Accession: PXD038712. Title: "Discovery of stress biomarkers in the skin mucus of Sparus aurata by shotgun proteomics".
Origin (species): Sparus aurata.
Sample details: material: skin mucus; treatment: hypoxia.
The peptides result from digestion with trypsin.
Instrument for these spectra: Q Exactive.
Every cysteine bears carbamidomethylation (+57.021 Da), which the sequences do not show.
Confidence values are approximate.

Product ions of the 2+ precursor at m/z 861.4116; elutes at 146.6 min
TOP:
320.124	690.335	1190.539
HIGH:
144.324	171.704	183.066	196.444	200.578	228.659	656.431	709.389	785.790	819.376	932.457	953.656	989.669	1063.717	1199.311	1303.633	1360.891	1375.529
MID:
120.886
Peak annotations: 690.335 y6; 819.376 y7; 932.457 y8; 1190.539 y10; 1303.633 y11; 320.124 b3
Best candidate: GFDVLEEIEAAMNQR (confidence 90%)
Mods: none | Precursor error: -0.2 ppm | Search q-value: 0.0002 | Precursor neutral mass: 1720.809 Da